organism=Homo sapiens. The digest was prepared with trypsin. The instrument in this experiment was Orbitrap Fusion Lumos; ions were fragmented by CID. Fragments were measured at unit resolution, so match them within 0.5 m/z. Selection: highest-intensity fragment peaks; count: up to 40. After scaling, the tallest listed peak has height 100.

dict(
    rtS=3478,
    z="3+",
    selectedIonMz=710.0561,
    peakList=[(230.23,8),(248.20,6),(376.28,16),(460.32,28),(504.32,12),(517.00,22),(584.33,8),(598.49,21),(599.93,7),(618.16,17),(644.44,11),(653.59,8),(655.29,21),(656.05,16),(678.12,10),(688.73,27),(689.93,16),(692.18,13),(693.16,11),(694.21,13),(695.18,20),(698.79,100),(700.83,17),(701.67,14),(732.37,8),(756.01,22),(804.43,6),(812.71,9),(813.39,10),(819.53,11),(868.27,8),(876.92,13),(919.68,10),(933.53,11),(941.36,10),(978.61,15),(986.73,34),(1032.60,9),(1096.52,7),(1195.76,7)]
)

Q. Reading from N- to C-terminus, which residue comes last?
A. K, that is, lysine.

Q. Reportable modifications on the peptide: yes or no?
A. Yes. Reportable: a TMT 6/10/11-plex tag on the N-terminus and a TMT 6/10/11-plex tag on K13.

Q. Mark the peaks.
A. 376.28 [y_1 +K(tmt)]; 504.32 [y_2 +Q]; 732.37 [y_4 +NN]; 819.53 [y_5 +S]; 933.53 [y_6 +N]; 1096.52 [y_7 +Y]; 460.32 [b_5++]; 1032.60 [b_6 +I]; 517.00 [b_6++]; 1195.76 [b_7 +Y]; 598.49 [b_7++]; 655.29 [b_8++ +N]; 698.79 [b_9++ +S]; 756.01 [b_10++ +N]; 813.39 [b_11++ +N]; 876.92 [b_12++ +Q]; 644.44 [b_3-H2O]

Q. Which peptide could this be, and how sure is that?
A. (tmt)-RYLQEIYNSNNQK(tmt)
Match confidence: 99%

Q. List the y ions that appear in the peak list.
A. y1, y2, y4, y5, y6 and y7.

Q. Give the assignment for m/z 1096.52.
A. That's y_7 at m/z 1096.52, in other words the last 7 residues (YNSNNQK), charge 1+.

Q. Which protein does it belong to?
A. Fibrinogen gamma chain (FGG, P02679), residues 134 to 146.